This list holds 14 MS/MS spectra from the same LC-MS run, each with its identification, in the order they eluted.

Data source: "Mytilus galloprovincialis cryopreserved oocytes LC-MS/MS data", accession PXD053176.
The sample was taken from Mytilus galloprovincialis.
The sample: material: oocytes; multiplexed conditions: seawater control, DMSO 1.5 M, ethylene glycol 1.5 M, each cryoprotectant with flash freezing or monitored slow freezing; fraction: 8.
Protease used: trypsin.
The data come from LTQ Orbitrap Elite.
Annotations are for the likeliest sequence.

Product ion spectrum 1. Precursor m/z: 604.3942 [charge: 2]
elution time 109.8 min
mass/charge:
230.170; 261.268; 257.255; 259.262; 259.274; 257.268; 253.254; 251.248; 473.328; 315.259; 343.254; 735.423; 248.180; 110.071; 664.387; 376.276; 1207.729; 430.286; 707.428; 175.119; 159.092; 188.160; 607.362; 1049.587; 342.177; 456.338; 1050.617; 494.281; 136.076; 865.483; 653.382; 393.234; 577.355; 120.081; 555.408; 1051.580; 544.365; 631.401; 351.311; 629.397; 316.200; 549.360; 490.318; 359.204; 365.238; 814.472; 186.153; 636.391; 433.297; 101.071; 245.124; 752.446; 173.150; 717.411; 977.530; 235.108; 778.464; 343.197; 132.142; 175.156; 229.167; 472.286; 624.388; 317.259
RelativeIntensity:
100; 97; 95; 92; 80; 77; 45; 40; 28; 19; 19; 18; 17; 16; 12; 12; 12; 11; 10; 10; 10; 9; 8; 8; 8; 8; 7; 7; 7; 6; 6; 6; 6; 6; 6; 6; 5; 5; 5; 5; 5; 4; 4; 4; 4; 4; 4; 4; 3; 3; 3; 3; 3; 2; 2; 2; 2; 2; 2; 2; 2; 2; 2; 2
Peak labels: 230.170 = whole tag | 315.259 = a1 | 343.254 = b1 | 735.423 = y5-NH3 | 376.276 = y1 | 456.338 = b2 | 136.076 = Imm-Y | 653.382 = y4 | 555.408 = b3 | 490.318 = y3 | 433.297 = y2 | 752.446 = y5
Possible peptides:
  (tmt)-ILVYGGK(tmt), 90%
Bonds covered: 6 of 6

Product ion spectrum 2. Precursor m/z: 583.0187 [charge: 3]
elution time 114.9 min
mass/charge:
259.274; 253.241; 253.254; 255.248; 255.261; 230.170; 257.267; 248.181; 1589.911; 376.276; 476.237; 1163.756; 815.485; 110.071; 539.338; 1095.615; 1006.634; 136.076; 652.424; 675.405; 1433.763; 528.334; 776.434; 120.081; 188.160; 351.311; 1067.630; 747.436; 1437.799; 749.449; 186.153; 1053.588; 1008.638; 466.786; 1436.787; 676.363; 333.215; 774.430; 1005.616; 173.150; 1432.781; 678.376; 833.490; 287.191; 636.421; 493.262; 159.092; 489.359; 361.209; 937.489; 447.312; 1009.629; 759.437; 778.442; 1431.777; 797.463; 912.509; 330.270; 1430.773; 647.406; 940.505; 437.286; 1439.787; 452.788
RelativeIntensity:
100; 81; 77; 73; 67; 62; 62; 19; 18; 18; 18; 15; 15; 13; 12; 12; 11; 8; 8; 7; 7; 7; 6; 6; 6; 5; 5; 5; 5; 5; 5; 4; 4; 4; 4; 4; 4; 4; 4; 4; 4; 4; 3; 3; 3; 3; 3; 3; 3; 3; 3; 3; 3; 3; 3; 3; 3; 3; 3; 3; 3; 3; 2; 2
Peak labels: 230.170 = whole tag | 376.276 = y1 | 476.237 = b2 | 815.485 = y4 | 539.338 = y2 | 1095.615 = b5 | 136.076 = Imm-Y | 652.424 = y3 | 1067.630 = a5 | 466.786 = b4^2 | 333.215 = a1 | 833.490 = b3 | 361.209 = b1
Possible peptides:
  (tmt)-MDK(tmt)VYLYK(tmt), 90%
Bonds covered: 7 of 7

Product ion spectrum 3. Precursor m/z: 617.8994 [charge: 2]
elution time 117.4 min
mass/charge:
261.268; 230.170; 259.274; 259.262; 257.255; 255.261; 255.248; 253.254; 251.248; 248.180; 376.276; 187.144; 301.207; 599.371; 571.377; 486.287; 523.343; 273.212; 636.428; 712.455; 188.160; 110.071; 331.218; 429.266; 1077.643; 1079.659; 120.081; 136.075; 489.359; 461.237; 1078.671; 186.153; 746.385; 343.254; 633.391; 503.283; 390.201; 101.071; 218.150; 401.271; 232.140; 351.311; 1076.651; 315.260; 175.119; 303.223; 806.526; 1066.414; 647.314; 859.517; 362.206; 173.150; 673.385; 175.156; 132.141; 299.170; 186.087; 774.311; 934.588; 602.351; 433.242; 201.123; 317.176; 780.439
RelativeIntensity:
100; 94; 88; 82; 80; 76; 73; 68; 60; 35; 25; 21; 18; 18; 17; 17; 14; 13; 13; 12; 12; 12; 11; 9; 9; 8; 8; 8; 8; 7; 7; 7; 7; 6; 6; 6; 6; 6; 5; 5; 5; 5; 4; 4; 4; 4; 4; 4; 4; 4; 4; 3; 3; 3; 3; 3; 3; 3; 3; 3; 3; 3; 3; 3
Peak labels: 230.170 = whole tag | 376.276 = y1 | 301.207 = b1 | 599.371 = b4 | 571.377 = a4 | 486.287 = b3 | 523.343 = y2 | 273.212 = a1 | 636.428 = y3 | 712.455 = b5 | 429.266 = b2 | 120.081 = Imm-F | 101.071 = Imm-Q | 401.271 = a2 | 806.526 = y5 | 859.517 = b6 | 934.588 = y6
Possible peptides:
  (tmt)-AQGILFK(tmt), 90%
Bonds covered: 6 of 6

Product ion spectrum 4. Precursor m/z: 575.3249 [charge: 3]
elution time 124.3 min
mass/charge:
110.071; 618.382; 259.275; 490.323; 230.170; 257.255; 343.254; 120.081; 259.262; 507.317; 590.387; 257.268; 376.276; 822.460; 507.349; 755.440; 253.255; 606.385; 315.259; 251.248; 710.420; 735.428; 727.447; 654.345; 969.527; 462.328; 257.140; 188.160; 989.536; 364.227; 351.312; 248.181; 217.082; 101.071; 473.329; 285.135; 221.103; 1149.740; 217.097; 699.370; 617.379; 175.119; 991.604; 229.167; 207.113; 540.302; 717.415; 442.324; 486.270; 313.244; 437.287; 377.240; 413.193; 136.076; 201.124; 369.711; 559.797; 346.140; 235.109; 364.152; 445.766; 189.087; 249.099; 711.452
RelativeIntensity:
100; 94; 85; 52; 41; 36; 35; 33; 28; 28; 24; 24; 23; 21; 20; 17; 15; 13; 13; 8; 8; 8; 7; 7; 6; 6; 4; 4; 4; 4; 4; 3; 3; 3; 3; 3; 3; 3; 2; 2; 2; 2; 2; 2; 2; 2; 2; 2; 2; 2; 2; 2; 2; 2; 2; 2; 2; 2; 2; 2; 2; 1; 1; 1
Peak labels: 110.071 = Imm-H | 618.382 = b3 | 490.323 = b2 | 230.170 = whole tag | 343.254 = b1 | 120.081 = Imm-F | 507.317 = y2 | 590.387 = a3 | 376.276 = y1 | 822.460 = y5 | 755.440 = b4 | 606.385 = y3 | 315.259 = a1 | 735.428 = y4 | 727.447 = a4 | 969.527 = y6 | 462.328 = a2 | 257.140 = int. HF-CO | 989.536 = b6 | 217.082 = int. SE | 101.071 = Imm-Q | 285.135 = int. HF | 217.097 = int. FS-H2O | 207.113 = int. FS-CO | 717.415 = y4-H2O | 486.270 = b6-H2O^2 | 413.193 = int. FQH | 369.711 = b4-NH3^2 | 559.797 = b7^2 | 346.140 = int. FSE-H2O | 235.109 = int. FS | 364.152 = int. FSE | 189.087 = int. SE-CO
Possible peptides:
  (tmt)-LFQHFSEVMK(tmt), 99%
Bonds covered: 9 of 9

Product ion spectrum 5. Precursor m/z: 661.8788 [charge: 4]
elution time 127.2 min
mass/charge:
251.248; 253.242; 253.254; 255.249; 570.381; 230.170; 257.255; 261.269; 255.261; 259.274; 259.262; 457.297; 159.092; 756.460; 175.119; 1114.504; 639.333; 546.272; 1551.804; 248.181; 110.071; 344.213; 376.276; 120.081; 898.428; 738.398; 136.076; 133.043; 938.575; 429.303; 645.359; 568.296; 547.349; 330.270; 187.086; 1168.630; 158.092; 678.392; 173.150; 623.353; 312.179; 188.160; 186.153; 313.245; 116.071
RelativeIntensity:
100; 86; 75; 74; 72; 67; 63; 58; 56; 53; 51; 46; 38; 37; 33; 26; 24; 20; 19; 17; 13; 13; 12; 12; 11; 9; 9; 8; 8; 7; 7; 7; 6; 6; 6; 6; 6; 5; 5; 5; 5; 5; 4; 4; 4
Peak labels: 230.170 = whole tag | 175.119 = y1 | 546.272 = b3 | 1551.804 = b10 | 120.081 = Imm-F | 136.076 = Imm-Y | 645.359 = b8^2 | 547.349 = y7^2 | 158.092 = y1-NH3 | 678.392 = y9^2 | 623.353 = y5 | 312.179 = y5^2
Possible peptides:
  (tmt)-SNDK(tmt)LSADFDIK(tmt)YLTAR, 90%
Bonds covered: 5 of 16
Apparently also in the isolation window: (tmt)-NIIWISEC(cam)VAQQHR [z=3] - 457.297 = b2 | 568.296 = y4 | 570.381 = b3 | 639.333 = y5 | 738.398 = y6 | 756.460 = b4 | 898.428 = y7 | 1114.504 = y9

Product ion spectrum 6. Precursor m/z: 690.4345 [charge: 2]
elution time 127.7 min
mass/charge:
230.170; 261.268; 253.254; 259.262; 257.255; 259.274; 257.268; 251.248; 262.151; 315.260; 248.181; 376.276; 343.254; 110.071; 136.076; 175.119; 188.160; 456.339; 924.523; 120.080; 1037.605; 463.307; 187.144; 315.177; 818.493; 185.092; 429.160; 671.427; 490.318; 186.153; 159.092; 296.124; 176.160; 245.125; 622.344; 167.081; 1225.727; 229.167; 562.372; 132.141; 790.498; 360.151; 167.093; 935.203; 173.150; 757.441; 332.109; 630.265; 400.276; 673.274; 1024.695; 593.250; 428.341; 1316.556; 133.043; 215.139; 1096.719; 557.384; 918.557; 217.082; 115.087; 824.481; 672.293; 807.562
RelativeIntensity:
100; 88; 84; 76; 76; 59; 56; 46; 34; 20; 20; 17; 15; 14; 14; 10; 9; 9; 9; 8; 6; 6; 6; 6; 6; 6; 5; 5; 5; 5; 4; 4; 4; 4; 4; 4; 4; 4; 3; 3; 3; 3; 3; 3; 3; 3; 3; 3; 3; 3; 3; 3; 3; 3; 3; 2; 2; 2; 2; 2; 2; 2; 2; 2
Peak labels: 230.170 = whole tag | 315.260 = a1 | 376.276 = y1 | 343.254 = b1 | 456.339 = b2 | 924.523 = y7 | 120.080 = Imm-F | 1037.605 = y8 | 463.307 = y2 | 818.493 = b6 | 671.427 = b5 | 562.372 = y3 | 790.498 = a6 | 428.341 = a2 | 557.384 = b3
Possible peptides:
  (tmt)-ILTGGFVSK(tmt), 90%
Bonds covered: 7 of 8

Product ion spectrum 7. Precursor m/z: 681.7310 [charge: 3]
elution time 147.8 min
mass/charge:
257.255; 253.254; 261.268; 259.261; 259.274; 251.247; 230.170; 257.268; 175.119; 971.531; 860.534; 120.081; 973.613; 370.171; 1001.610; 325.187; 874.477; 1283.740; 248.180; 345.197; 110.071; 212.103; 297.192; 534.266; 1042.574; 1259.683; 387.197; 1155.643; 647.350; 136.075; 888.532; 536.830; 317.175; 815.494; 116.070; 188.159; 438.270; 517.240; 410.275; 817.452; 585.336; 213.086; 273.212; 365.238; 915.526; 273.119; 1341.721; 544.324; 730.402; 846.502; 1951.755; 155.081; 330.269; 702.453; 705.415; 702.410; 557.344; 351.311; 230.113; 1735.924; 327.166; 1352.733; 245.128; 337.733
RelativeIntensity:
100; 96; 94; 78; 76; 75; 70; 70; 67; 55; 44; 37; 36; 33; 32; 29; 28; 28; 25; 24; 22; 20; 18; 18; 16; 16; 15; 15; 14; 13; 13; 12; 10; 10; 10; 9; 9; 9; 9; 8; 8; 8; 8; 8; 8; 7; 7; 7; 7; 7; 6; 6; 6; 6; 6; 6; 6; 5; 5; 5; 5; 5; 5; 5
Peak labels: 230.170 = whole tag | 175.119 = y1 | 971.531 = y9 | 860.534 = a3 | 120.081 = Imm-F | 370.171 = y3-NH3 | 1001.610 = b4 | 325.187 = int. PGGL | 874.477 = y8 | 1283.740 = b8 | 345.197 = b1 | 212.103 = int. PGG | 534.266 = y4 | 1042.574 = y10 | 387.197 = y3 | 1155.643 = y11 | 647.350 = y5 | 888.532 = b3 | 536.830 = b5^2 | 438.270 = int. PGGLI | 517.240 = y4-NH3 | 817.452 = y7 | 585.336 = int. PGGLIF | 273.119 = y2-NH3 | 1341.721 = y12 | 702.453 = b2
Possible peptides:
  (tmt)-DK(tmt)WLAPGGLIFPDR, 99%
Bonds covered: 12 of 13

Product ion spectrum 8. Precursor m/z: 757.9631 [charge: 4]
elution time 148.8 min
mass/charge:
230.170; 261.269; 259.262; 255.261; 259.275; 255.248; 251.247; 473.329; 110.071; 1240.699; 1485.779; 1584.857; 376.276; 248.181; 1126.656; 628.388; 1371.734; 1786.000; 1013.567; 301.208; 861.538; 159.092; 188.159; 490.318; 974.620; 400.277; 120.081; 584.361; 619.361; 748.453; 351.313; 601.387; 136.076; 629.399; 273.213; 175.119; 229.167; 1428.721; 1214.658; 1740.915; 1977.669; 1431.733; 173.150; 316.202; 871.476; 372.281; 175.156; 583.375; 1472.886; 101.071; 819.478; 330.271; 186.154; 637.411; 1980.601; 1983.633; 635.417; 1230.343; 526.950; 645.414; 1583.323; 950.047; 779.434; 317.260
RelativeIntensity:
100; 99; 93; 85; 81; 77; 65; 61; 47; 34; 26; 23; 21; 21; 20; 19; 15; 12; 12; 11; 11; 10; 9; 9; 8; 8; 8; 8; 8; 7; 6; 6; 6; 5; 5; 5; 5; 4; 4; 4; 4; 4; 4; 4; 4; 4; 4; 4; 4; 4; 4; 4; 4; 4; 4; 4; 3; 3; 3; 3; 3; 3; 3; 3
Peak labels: 230.170 = whole tag | 473.329 = y2 | 1584.857 = b10 | 376.276 = y1 | 628.388 = b4 | 301.208 = b1 | 861.538 = y5 | 974.620 = y6 | 400.277 = b2 | 120.081 = Imm-F | 584.361 = y3-NH3 | 748.453 = y4 | 601.387 = y3 | 136.076 = Imm-Y | 273.213 = a1 | 372.281 = a2 | 583.375 = y3-H2O | 101.071 = Imm-Q
Possible peptides:
  (tmt)-AVLDK(tmt)YGYTDK(tmt)IILFQPK(tmt), 99%
Bonds covered: 10 of 17

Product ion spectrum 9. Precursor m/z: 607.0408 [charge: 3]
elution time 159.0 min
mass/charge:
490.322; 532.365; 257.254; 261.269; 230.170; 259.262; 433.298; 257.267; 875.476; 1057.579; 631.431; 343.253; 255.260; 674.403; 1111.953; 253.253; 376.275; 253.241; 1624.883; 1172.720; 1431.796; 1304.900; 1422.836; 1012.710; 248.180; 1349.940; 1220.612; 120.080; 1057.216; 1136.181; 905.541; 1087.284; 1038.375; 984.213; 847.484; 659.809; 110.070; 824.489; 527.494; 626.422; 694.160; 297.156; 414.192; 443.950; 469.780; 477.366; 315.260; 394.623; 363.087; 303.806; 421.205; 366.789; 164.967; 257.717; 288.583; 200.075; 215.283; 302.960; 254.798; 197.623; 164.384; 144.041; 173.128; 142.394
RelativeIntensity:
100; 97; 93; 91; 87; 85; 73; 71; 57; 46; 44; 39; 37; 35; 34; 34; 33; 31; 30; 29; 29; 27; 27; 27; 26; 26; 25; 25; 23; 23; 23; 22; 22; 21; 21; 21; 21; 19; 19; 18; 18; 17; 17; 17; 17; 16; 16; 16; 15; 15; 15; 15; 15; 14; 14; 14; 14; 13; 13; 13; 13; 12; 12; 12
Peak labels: 490.322 = b2 | 532.365 = y3 | 230.170 = whole tag | 433.298 = y2 | 875.476 = b6 | 1057.579 = b8-H2O | 631.431 = y4 | 343.253 = b1 | 674.403 = b4 | 376.275 = y1 | 120.080 = Imm-F | 847.484 = a6 | 315.260 = a1
Possible peptides:
  (tmt)-LFPSSNLSIVVGK(tmt), 99%
Bonds covered: 8 of 12

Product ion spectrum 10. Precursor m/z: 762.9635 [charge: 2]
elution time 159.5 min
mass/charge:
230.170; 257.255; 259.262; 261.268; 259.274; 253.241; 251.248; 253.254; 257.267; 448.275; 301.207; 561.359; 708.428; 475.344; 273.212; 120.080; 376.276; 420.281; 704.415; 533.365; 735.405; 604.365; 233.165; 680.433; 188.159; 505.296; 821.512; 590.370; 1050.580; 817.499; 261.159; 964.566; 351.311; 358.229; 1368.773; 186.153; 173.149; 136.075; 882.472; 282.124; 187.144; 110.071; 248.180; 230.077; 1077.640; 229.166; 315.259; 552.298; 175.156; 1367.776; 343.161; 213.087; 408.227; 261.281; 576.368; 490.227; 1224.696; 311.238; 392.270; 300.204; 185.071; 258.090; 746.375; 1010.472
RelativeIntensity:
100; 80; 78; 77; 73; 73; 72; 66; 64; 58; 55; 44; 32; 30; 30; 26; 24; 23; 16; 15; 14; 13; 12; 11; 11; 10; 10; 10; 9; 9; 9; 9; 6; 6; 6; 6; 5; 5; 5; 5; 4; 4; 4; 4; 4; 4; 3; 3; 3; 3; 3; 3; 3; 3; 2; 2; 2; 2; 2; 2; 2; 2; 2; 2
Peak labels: 230.170 = whole tag | 448.275 = b2 | 301.207 = b1 | 561.359 = b3 | 708.428 = b4 | 475.344 = y2 | 273.212 = a1 | 120.080 = Imm-F | 376.276 = y1 | 420.281 = a2 | 704.415 = y4 | 533.365 = a3 | 680.433 = a4 | 821.512 = b5 | 590.370 = y3 | 1050.580 = b7 | 817.499 = y5 | 964.566 = y6 | 1077.640 = y7 | 343.161 = int. LND | 408.227 = int. FLF | 490.227 = int. FLND
Possible peptides:
  (tmt)-AFLFLNDVK(tmt), 99%
Bonds covered: 8 of 8

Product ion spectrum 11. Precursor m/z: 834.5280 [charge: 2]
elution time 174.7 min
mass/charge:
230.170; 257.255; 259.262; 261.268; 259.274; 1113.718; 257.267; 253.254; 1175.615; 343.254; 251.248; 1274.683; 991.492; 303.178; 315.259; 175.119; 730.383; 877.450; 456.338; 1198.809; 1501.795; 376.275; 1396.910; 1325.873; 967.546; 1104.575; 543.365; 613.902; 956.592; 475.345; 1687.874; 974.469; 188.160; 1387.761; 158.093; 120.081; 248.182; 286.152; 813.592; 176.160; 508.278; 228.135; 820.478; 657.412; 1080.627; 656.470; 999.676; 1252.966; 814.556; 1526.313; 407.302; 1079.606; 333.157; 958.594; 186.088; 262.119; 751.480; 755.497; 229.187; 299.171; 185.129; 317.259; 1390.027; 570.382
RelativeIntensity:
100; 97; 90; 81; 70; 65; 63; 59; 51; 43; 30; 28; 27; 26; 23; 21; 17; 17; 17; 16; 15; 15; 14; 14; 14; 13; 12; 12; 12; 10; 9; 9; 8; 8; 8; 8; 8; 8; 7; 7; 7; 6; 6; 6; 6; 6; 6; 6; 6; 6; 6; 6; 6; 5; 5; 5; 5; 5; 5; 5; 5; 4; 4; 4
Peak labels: 230.170 = whole tag | 343.254 = b1 | 315.259 = a1 | 456.338 = b2 | 376.275 = y1 | 967.546 = b6 | 475.345 = y2 | 120.081 = Imm-F | 820.478 = b5 | 657.412 = b4 | 1080.627 = b7 | 570.382 = b3
Possible peptides:
  (tmt)-LINSYFLIVK(tmt), 90%
Bonds covered: 9 of 9

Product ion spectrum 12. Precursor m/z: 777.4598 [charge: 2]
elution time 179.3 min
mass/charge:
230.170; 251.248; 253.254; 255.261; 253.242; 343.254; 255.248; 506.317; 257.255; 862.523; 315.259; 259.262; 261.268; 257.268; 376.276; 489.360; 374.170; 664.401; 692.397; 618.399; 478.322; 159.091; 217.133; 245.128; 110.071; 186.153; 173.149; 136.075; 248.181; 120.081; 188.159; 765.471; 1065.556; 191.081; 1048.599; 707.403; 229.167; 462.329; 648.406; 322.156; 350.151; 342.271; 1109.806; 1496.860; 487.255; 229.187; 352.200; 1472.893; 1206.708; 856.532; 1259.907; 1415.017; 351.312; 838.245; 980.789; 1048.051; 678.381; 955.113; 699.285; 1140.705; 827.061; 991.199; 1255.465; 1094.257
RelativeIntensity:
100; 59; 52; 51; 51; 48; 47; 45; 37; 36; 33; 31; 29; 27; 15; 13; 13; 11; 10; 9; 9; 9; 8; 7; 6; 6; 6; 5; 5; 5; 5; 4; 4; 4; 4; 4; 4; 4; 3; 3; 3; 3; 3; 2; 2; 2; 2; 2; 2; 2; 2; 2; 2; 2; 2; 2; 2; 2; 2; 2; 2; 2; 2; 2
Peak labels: 230.170 = whole tag | 343.254 = b1 | 506.317 = b2 | 862.523 = y5 | 315.259 = a1 | 376.276 = y1 | 489.360 = y2 | 374.170 = int. PFE | 664.401 = a3 | 692.397 = b3 | 618.399 = y3 | 478.322 = a2 | 159.091 = Imm-W | 136.075 = Imm-Y | 120.081 = Imm-F | 765.471 = y4 | 1065.556 = b6 | 1048.599 = y6 | 487.255 = int. PFEL
Possible peptides:
  (tmt)-IYWPFELK(tmt), 99%
Bonds covered: 7 of 7

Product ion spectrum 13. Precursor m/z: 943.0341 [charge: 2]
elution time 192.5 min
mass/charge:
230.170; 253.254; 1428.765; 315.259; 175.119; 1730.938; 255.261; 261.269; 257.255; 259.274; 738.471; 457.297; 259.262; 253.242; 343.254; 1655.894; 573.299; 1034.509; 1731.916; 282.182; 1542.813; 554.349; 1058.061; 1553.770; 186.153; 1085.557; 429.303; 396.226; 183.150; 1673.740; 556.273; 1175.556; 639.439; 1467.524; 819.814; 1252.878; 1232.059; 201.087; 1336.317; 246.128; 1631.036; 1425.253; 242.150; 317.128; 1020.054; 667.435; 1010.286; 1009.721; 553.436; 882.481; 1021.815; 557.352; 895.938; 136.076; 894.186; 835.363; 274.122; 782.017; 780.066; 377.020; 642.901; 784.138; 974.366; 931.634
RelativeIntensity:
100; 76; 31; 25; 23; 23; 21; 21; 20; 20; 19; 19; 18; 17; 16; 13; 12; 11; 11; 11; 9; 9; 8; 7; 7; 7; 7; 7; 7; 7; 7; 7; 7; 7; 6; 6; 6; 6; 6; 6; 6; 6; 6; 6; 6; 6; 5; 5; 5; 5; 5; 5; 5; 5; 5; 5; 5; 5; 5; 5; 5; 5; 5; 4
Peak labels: 230.170 = whole tag | 1428.765 = y13 | 315.259 = a1 | 175.119 = y1 | 738.471 = b5 | 457.297 = b2 | 343.254 = b1 | 1034.509 = y9 | 282.182 = int. PLA | 1542.813 = y14 | 554.349 = b3 | 429.303 = a2 | 396.226 = int. NPLA | 639.439 = a4 | 317.128 = int. GVC(cam) | 667.435 = b4
Possible peptides:
  (tmt)-INPLALAEMGVC(cam)IVR, 99%
Bonds covered: 7 of 14

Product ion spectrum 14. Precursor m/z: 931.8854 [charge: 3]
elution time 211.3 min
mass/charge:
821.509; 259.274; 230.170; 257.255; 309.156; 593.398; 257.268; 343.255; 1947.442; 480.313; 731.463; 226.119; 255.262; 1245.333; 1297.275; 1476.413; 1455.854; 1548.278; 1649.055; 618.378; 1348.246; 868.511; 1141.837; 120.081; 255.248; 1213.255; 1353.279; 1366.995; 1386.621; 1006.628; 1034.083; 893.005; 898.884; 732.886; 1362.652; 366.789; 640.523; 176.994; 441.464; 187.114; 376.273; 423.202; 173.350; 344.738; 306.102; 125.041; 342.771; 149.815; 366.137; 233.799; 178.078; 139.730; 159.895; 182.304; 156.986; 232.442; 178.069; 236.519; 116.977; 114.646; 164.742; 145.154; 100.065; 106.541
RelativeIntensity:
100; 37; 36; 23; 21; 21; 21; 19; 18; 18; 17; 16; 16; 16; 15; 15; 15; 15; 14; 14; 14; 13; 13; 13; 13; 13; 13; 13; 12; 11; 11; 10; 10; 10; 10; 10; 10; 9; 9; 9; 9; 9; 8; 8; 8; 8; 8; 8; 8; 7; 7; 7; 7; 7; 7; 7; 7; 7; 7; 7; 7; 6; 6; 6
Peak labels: 821.509 = b5 | 230.170 = whole tag | 593.398 = b3 | 343.255 = b1 | 480.313 = b2 | 731.463 = y4 | 618.378 = y3 | 120.081 = Imm-F | 376.273 = y1 | 423.202 = int. FQF | 344.738 = b4-H2O^2
Possible peptides:
  (tmt)-LHLLDPQTVIPAFQFLLNQK(tmt), 90%
Bonds covered: 7 of 19